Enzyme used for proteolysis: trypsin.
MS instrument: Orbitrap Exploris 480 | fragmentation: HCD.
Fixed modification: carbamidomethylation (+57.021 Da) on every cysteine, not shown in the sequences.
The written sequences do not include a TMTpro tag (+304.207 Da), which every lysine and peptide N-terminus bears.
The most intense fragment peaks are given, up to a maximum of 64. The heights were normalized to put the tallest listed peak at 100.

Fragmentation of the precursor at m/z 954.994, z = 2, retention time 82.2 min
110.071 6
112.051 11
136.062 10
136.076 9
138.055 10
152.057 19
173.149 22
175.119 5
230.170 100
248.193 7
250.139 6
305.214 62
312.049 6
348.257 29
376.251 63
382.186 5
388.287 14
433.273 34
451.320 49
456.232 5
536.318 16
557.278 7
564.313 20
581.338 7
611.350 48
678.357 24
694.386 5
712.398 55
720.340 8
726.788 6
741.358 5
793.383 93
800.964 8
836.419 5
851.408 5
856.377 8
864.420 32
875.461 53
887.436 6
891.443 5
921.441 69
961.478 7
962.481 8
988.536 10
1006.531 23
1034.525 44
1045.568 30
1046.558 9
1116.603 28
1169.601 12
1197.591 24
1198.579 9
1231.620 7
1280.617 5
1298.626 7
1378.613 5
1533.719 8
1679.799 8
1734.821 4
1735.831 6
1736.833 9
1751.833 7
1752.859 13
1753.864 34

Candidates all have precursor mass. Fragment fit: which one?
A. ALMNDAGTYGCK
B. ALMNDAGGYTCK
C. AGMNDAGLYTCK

(C)

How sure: confident
Interpreted peaks: 136.076 Y immonium; 305.214 whole tag; 348.257 a1+; 376.251 b1+; 433.273 b2+; 451.320 y1+; 536.318 a3+; 564.313 b3+; 611.350 y2+; 678.357 b4+; 694.386 y3-H2O+; 712.398 y3+; 793.383 b5+; 836.419 a6+; 864.420 b6+; 875.461 y4+; 921.441 b7+; 988.536 y5+; 1006.531 a8+; 1034.525 b8+; 1045.568 y6+; 1116.603 y7+; 1169.601 a9+; 1197.591 b9+; 1231.620 y8+; 1280.617 b10-H2O+; 1298.626 b10+